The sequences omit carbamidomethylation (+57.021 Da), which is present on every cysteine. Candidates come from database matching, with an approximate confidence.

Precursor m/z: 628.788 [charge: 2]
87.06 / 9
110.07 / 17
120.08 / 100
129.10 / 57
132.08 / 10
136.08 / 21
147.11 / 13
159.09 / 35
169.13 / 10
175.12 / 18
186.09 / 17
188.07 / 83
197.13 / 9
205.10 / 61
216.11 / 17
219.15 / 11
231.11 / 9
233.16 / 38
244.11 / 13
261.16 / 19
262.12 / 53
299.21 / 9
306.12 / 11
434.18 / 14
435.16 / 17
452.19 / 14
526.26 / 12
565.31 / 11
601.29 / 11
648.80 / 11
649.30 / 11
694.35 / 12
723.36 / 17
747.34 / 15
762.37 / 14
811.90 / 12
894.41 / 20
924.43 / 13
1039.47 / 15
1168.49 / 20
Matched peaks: 205.10: y1+ +W | 262.12: y2+ +G | 186.09: b2+ +QG | 452.19: b4+ +HE | 747.34: b7+ +PPT | 894.41: b8+ +F | 244.11: y2-H2O+ | 306.12: b3-NH3+ | 434.18: b4-H2O+ | 435.16: b4-NH3+ | 110.07: immonium H | 120.08: immonium F | 159.09: immonium W
Proposed sequence: QGHEPPTFTGW - 99%
Molecular formula: C58H77N15O17
Calculated mass: 1255.5622 Da
Matched intensity: 44%
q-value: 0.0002
Neutral mass: 1255.561 Da
Termini: one end was not made by the enzyme

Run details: Organism: Mus musculus. Recorded for this sample: strain: Pkd1 flox/flox; Pax8rtTA; TetOCre; material: primary kidney cell culture; extract: anti-Anks3 immunoprecipitate, 75 kDa gel band. Protein digestion was performed with trypsin. Instrument used: Q Exactive Plus.